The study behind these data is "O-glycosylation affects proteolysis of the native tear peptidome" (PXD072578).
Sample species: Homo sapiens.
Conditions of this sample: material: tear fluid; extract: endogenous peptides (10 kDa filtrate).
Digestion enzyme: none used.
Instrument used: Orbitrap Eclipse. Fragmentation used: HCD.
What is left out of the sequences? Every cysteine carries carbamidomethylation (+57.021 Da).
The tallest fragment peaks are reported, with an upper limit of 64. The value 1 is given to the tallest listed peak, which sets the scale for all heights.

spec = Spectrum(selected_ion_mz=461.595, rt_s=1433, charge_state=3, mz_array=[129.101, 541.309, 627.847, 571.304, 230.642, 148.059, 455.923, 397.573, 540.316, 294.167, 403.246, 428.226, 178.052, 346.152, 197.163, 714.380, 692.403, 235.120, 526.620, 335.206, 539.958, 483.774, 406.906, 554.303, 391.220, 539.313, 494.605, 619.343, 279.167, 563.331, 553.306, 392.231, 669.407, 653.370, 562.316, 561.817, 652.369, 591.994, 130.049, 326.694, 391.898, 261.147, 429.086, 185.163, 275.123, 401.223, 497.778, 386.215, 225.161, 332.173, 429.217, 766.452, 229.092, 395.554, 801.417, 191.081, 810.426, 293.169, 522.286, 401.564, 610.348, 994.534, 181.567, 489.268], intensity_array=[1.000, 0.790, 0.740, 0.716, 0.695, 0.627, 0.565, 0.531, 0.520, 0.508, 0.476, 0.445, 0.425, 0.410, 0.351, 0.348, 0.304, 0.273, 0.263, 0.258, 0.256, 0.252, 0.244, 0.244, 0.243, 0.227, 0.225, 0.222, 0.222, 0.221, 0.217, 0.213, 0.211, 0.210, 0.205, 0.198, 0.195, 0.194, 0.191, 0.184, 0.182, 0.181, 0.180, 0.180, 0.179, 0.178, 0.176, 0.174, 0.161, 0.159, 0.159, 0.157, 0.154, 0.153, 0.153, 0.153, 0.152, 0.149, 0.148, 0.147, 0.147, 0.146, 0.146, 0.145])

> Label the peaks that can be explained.
130.049 y1-H2O, 148.059 y1, 225.161 b2-NH3, 261.147 y2, 326.694 b6-NH3²⁺, 335.206 b6²⁺, 428.226 int VGRD, 455.923 parent-NH3³⁺, 553.306 b10-NH3²⁺, 561.817 b10²⁺, 562.316 b10²⁺ 13C, 571.304 y10²⁺, 627.847 y11²⁺, 652.369 b6-NH3, 669.407 b6, 714.380 y6, 766.452 b7

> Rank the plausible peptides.
KLVGRDPKNNLE - 99%

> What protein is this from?
Lipocalin-1 (LCN1, P31025), residues 132 to 143.